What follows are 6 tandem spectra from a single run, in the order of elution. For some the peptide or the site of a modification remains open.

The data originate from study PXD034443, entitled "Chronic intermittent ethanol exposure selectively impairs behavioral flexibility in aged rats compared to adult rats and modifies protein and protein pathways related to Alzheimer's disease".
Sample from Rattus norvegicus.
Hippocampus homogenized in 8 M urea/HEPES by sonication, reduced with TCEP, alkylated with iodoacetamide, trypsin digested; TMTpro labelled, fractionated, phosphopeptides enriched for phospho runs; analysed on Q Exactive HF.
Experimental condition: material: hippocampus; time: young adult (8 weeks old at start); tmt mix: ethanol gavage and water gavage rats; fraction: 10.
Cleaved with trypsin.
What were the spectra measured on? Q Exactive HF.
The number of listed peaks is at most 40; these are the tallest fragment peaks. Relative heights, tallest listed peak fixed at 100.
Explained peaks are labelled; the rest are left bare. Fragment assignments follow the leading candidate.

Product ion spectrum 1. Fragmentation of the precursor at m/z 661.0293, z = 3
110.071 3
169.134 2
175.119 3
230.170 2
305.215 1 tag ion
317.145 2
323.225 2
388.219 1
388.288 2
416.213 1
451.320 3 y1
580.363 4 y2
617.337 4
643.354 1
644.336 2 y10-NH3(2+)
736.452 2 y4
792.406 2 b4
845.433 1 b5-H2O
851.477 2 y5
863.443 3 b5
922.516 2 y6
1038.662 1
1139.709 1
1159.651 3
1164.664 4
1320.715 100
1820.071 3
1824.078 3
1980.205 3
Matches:
1) EK(+304.21)DDAPVADGVEK(+304.21) 0.90
Mass error: -0.0 ppm | Measured neutral mass: 1980.066 Da

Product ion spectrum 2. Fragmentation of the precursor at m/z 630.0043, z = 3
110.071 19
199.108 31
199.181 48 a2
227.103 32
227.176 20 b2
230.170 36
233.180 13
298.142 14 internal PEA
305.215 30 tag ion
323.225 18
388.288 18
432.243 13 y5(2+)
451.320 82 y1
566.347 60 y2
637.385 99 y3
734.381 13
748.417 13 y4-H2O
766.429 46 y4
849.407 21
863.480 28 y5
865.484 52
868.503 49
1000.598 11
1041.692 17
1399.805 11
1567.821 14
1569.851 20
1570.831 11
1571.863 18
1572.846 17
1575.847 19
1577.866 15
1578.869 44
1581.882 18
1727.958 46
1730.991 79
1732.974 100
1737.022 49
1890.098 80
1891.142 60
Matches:
1) IIAEGANGPTTPEADK(+304.21) 0.90
Mass error: +0.0 ppm | Measured neutral mass: 1886.991 Da

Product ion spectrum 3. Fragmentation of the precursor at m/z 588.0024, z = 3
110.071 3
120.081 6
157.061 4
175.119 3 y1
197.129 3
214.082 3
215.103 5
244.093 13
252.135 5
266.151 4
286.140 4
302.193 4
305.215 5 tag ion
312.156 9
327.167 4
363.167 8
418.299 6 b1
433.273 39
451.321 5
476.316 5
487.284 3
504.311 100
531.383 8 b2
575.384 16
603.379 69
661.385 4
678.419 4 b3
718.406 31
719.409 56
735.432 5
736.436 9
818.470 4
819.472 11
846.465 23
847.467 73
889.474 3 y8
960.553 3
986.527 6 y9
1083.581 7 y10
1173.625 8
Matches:
1) (+304.21)-IIM(+15.99)PPSALDQLSR selected as M+1 0.75
2) anything else 0.25
Measured neutral mass: 1760.985 Da (M+1 peak)

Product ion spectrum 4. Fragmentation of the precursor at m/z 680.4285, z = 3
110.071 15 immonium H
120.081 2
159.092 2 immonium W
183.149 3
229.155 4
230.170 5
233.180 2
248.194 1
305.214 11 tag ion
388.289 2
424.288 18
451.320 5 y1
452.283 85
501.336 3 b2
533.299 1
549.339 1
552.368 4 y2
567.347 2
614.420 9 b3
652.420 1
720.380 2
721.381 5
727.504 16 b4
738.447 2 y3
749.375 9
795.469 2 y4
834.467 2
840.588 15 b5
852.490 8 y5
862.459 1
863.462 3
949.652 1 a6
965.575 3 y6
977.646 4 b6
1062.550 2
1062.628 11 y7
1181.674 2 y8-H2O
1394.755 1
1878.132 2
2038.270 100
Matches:
1) (+304.21)-PVLLLHPLGGWTK(+304.21) 0.99
Mass error: +2.4 ppm | Measured neutral mass: 2038.264 Da

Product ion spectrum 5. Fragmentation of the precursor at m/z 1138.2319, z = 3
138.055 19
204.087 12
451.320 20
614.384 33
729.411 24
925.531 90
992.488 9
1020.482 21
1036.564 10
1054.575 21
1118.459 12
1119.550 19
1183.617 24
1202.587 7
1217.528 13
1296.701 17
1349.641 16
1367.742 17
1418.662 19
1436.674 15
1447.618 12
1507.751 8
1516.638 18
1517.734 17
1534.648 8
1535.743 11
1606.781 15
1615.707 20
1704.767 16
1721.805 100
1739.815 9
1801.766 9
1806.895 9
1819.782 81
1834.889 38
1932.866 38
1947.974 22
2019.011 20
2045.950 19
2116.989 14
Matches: no confident match
Measured neutral mass: 3411.674 Da

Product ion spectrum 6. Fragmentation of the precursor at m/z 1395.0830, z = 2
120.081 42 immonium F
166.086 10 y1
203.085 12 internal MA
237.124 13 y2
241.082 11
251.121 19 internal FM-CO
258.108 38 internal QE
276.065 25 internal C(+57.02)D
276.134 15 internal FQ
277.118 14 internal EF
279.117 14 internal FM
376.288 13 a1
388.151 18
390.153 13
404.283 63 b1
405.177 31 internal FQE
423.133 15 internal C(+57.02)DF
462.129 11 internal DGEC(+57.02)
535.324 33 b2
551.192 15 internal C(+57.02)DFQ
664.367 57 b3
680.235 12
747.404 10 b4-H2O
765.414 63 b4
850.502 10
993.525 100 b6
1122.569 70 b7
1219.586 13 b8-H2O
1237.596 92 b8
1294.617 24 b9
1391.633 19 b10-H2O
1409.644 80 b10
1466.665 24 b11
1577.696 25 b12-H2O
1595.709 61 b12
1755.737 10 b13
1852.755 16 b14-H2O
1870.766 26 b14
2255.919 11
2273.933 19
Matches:
1) (+304.21)-VMETLDEDGDGEC(+57.02)DFQEFMAF 0.99
Mass error: -0.0 ppm | Measured neutral mass: 2788.151 Da